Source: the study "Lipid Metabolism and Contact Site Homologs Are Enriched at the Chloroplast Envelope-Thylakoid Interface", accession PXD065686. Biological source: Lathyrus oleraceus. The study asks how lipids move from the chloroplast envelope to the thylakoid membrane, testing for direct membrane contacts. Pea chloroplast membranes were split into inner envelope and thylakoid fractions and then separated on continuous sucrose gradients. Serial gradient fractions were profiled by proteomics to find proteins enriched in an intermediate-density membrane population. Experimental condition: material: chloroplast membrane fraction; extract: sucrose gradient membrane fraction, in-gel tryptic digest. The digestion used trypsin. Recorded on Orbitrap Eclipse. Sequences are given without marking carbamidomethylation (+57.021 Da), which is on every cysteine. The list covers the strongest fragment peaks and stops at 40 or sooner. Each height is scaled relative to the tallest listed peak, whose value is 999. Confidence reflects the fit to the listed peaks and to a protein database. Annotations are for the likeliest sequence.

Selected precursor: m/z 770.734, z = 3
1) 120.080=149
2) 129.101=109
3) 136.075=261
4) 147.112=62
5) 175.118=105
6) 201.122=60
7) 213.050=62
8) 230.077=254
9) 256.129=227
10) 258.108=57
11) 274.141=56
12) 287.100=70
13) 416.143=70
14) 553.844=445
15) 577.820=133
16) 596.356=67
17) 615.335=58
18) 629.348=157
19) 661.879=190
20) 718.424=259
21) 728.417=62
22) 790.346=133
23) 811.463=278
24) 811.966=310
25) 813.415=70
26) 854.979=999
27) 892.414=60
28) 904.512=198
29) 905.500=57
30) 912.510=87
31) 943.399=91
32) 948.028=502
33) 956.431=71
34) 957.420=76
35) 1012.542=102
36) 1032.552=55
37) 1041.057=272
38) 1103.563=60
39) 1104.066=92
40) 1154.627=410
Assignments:
175.118	y1
213.050	b2-17
230.077	b2
256.129	int. SVS-18
274.141	int. SVS
287.100	b3
416.143	b4
553.844	y10^2
596.356	y5
661.879	y12^2
718.424	y13^2
811.463	y14^2
811.966	y14^2 13C
854.979	y15^2
904.512	y16^2
948.028	y17^2
1012.542	y18^2
1032.552	y19-17^2
1041.057	y19^2
Interpretation: NDGESVSWITDGLIARPLPNR (0.99)
Modifications: none; Theoretical neutral mass: 2309.1764 Da; Share of listed intensity explained: 66%; Cleavages seen: 11 of 20; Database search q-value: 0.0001; Precursor neutral mass: 2309.180 Da